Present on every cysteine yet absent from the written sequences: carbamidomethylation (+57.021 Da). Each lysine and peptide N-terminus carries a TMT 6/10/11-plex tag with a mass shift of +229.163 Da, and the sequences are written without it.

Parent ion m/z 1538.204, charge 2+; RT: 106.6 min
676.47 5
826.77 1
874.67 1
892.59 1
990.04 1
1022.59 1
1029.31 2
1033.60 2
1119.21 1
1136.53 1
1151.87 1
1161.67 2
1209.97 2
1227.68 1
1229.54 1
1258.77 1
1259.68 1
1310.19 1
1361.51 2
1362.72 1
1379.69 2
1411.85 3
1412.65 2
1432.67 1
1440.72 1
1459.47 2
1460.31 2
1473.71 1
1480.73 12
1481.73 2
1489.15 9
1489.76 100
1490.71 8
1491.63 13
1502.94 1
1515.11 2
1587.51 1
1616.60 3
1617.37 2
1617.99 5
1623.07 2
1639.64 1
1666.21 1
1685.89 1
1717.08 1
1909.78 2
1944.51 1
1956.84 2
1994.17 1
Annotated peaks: b(4) at 676.47; b(5) at 1033.60; y(10)-H3PO4 at 1361.51; y(10) at 1459.47; y(10) isotope at 1460.31; prec-H3PO4++ at 1489.15; b(10) at 1616.60; b(14)-H3PO4 at 1956.84
Top hit: ESDDKPEIEDVGS[Phospho]DEEEEEK - very likely
Mods: phosphorylation on S13; Calculated monoisotopic mass: 3074.3949 Da; Bond coverage: 3 of 19; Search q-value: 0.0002; Protein match: Heat shock protein HSP 90-alpha (Hsp90aa1, P07901); Protein positions: 251-270; Taxon: Mus musculus; Residues whose order the peaks leave open: E1-D4, P6-D10, V11-K20

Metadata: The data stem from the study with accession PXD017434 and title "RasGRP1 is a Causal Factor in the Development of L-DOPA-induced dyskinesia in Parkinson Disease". The material is from Mus musculus. Conditions of this sample: material: striatum; treatment: L-DOPA; extract: phosphopeptide enrichment (Fe-NTA). Peptides were produced with trypsin as the protease. The instrument in this experiment was Orbitrap Fusion; ions were fragmented by CID. Fragments were measured at unit resolution, so match them within 0.5 m/z.